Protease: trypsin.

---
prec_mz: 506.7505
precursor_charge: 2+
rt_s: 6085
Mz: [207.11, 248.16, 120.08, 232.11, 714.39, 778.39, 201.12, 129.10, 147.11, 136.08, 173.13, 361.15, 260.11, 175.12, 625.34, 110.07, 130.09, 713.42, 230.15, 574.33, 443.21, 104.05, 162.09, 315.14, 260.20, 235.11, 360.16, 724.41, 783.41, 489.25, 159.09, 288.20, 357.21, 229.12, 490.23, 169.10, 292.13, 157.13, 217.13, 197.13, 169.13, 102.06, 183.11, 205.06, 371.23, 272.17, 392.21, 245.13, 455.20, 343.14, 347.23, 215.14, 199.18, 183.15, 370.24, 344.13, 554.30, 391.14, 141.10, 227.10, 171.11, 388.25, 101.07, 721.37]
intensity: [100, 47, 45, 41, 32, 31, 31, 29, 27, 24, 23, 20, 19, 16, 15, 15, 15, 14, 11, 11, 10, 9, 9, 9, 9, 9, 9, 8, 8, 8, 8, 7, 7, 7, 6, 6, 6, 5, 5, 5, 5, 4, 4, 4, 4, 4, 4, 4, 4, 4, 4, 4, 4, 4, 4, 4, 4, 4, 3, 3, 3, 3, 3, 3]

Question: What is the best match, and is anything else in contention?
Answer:
1) SFGM[+15.9949]WQLK: very high

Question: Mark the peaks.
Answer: imm Q = 101.07; imm M = 104.05; imm F = 120.08; y1-H2O = 129.10; y1-NH3 = 130.09; y1 = 147.11; imm W = 159.09; a2 = 207.11; b2 = 235.11; y2 = 260.20; b3 = 292.13; y3-H2O = 370.24; y3-NH3 = 371.23; y3 = 388.25; internal GM[+15.9949]W = 391.14; y4 = 574.33; y6-CH4SO = 714.39; y5 = 721.37; y6 = 778.39

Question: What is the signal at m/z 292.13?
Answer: The ion observed at m/z 292.13 is b3. It represents the first 3 residues (SFG), charge 1+.

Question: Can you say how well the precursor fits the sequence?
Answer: Using the theoretical m/z of 506.7497, one obtains an error of +1.6 ppm.

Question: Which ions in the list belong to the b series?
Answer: b2 and b3.

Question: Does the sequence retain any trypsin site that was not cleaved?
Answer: None were missed.